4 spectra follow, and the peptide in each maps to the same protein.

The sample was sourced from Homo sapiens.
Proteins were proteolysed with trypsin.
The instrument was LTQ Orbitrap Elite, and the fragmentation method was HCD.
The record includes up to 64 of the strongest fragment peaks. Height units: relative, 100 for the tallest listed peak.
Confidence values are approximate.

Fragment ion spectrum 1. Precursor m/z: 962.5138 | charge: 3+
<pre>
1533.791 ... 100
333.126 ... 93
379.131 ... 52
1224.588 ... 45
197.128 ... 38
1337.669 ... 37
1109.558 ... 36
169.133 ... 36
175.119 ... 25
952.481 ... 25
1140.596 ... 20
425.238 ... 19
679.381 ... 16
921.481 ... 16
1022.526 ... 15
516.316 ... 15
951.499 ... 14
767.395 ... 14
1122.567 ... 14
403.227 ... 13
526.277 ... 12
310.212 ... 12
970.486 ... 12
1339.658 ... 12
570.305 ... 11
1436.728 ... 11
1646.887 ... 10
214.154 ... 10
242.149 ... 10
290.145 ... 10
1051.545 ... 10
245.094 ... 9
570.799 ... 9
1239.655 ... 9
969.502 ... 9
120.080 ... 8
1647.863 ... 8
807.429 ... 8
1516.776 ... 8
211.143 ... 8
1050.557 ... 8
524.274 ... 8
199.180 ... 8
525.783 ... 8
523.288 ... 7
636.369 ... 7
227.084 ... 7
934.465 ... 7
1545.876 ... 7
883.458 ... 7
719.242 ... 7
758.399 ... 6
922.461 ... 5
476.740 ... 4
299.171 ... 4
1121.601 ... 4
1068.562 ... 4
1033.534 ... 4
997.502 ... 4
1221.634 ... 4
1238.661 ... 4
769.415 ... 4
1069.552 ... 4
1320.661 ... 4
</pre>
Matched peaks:
169.133,internal-PV-CO
175.119,y1
197.128,internal-PV
211.143,internal-LP
214.154,a2
242.149,b2
290.145,y2
310.212,internal-VLP
403.227,y3
425.238,internal-PVID
516.316,y4
523.288,b5-H2O
524.274,b5-NH3
636.369,b6-H2O
679.381,y5
758.399,y13-H2O 2+
767.395,y13 2+
769.415,b7
807.429,y6
883.458,b9
921.481,y7
952.481,b10-H2O
970.486,b10
1022.526,y8
1050.557,y20-NH3 2+
1051.545,b11-H2O
1069.552,b11
1109.558,y9
1122.567,b12-H2O
1140.596,b12
1221.634,b13-H2O
1224.588,y10
1239.655,b13
1320.661,y11-NH3
1337.669,y11
1436.728,y12
1516.776,y13-NH3
1533.791,y13
1646.887,y14
Hits: {"QILGQ[+0.9840]LDGGSVAVLPVIDSTNQYLLDR": "90%", "Q[+0.9840]ILGQLDGGSVAVLPVIDSTNQYLLDR": "5%"}

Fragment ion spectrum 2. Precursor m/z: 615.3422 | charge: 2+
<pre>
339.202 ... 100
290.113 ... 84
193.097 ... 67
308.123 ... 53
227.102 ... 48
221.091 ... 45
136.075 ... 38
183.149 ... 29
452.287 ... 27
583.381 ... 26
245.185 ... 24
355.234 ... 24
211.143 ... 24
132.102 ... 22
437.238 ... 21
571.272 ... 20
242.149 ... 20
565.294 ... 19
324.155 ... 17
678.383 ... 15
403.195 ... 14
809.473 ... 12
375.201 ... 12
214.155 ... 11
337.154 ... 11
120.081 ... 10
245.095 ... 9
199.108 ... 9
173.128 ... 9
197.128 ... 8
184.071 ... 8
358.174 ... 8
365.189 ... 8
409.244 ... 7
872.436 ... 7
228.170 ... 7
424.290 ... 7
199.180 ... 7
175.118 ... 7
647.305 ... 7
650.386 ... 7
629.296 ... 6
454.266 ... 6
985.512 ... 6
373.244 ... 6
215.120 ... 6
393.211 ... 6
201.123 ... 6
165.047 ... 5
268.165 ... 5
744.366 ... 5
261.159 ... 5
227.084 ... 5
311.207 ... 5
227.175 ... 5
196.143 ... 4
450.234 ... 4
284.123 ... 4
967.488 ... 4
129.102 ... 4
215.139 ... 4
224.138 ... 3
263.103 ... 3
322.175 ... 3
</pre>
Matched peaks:
132.102,y1
136.075,Imm-Y
173.128,internal-SL-CO
183.149,internal-LP-CO
193.097,a2
199.108,internal-PE-CO
201.123,internal-SL
211.143,internal-LP
214.155,internal-IQ-CO
221.091,b2
227.102,internal-PE
227.175,y2-H2O
242.149,internal-IQ
245.185,y2
290.113,b3-H2O
308.123,b3
324.155,internal-PEP
339.202,internal-PIQ
355.234,y3-H2O
373.244,y3
403.195,b4-H2O
437.238,internal-LPEP
452.287,internal-PIQL
565.294,internal-PEPIQ
583.381,y5
629.296,b6-H2O
647.305,b6
678.383,internal-PEPIQL
809.473,y7
967.488,b9-H2O
Hits: {"GYSLPEPIQLL": "99%"}

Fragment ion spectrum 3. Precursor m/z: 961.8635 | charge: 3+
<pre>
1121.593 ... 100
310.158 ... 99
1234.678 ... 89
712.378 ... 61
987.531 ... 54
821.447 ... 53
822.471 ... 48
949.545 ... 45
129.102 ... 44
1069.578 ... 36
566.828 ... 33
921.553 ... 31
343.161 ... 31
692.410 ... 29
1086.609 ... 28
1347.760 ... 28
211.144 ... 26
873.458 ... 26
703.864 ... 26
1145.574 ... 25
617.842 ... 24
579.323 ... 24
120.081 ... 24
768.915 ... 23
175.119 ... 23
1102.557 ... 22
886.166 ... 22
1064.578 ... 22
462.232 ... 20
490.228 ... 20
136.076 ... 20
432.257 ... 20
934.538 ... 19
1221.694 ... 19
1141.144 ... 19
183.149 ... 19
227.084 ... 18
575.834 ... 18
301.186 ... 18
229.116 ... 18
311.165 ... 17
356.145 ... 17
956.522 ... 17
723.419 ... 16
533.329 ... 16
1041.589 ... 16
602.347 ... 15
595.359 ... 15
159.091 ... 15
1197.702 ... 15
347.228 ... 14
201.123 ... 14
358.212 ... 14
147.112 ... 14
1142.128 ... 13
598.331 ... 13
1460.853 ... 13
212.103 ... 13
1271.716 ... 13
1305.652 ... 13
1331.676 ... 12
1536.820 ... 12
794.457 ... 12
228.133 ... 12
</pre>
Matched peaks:
120.081,Imm-F
175.119,y1
201.123,a2
228.133,internal-IN
229.116,b2
343.161,b3
358.212,y3-NH3
432.257,y4
462.232,a4
490.228,b4
579.323,y5
617.842,y11 2+
692.410,y6
703.864,b10-NH3 2+
712.378,b10 2+
768.915,b11 2+
821.447,y7
873.458,b7
949.545,y8
1041.589,a9
1064.578,y9
1069.578,b9
1121.593,y10
1141.144,y18 2+
1234.678,y11
1347.760,y12
1460.853,y13
1536.820,b11
Hits: {"LDNFINRPVK[+226.0776]LIIGDKEIFGISR": "90%"}

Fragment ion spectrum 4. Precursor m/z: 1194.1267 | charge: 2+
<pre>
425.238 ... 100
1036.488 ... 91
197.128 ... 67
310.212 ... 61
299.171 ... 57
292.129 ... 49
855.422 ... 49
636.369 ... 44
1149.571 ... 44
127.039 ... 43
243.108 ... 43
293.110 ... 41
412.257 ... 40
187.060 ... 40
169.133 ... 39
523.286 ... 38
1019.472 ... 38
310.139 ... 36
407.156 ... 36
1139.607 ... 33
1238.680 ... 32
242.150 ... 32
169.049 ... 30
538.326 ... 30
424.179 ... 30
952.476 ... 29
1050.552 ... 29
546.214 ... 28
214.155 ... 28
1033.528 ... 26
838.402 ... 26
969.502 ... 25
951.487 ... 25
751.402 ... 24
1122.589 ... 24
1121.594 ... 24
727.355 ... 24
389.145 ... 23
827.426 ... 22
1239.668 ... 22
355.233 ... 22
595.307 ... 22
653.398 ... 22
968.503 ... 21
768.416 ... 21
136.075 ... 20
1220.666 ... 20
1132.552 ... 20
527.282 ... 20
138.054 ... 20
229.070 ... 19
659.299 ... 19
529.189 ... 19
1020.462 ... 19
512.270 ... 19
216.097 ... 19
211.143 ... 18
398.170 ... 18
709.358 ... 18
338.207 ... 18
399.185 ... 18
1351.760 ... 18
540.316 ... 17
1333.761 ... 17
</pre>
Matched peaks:
136.075,Imm-Y
169.133,internal-PV-CO
197.128,internal-PV
211.143,internal-LP
214.155,a2
216.097,internal-TN
242.150,b2
243.108,internal-NQ
292.129,y2-H2O
293.110,y2-NH3
299.171,internal-LGQ
310.139,y2
310.212,internal-VLP
338.207,b3-NH3
355.233,b3
407.156,y3-NH3
412.257,b4
424.179,y3
425.238,internal-PVID
512.270,internal-PVIDS
523.286,b5-NH3
540.316,b5
636.369,b6-NH3
653.398,b6
751.402,b7-NH3
768.416,b7
951.487,b10-H2O
952.476,b10-NH3
969.502,b10
1019.472,y9-NH3
1036.488,y9
1050.552,b11-H2O
1121.594,b12-H2O
1122.589,b12-NH3
1132.552,y10-NH3
1139.607,b12
1149.571,y10
1220.666,b13-H2O
1238.680,b13
1333.761,b14-H2O
1351.760,b14
Hits: {"QILGQLDGGSVAVLPVIDSTNQY": "99%"}

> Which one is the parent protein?
Bifunctional ligase/repressor BirA (birA, P06709, Escherichia coli).

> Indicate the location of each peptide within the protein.
GYSLPEPIQLL (57-67), QILGQLDGGSVAVLPVIDSTNQY (71-93), QILGQLDGGSVAVLPVIDSTNQYLLDR (71-97), LDNFINRPVKLIIGDKEIFGISR (268-290).

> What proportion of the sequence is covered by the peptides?
Together they cover 61 out of 321 residues (19%).